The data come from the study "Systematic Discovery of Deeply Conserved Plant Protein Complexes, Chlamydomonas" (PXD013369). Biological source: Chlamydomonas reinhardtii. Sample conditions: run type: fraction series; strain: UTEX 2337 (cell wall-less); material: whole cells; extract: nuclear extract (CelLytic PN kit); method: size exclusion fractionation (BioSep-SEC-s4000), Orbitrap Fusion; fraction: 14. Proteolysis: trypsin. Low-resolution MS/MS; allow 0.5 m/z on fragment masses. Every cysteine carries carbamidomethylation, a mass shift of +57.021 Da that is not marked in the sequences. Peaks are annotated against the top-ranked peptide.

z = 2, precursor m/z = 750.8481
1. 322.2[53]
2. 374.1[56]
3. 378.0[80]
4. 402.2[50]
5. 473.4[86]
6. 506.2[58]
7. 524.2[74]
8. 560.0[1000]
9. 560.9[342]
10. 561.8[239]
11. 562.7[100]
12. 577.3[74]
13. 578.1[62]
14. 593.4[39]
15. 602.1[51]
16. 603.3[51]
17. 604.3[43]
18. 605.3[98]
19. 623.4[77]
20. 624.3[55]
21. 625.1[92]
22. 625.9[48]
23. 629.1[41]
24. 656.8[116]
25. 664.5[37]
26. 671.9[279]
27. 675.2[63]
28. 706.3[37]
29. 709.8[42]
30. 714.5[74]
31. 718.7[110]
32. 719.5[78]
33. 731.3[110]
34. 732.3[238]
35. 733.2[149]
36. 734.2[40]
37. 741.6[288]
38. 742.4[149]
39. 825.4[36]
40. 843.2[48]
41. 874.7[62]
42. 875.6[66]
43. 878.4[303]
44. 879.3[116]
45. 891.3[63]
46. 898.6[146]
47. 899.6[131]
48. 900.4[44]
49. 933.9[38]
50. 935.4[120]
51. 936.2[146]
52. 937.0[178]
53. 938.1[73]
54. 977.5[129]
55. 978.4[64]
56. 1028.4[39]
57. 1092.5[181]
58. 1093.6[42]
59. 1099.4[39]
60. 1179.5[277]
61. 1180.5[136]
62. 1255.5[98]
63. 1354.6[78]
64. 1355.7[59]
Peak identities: y8 (878.4), p-H2O 2+ (741.6), y12 2+ (671.9), y11 (1179.5), y10 (1092.5), y11 isotope (1180.5), y9 (977.5), y8 isotope (879.3), y7 (731.3), b12 (1255.5), b6-H2O (605.3), y5 (473.4), b13 (1354.6), b5 (524.2), y9 isotope (978.4), b13 isotope (1355.7), b5-H2O (506.2), b3 (322.2), y4 (402.2), y10 isotope (1093.6), b9 (1028.4), b10 (1099.4)
Leading candidate: TGYSDVM[Oxidation]EEAGVVK
Confidence: 99%
Molecular formula: C63H101N15O25S; Calculated mass: 1499.6814 Da; Backbone bonds with an ion: 10 of 13; Measured neutral mass: 1499.682 Da; Stretches of unproven order: T1-G2, G11-V12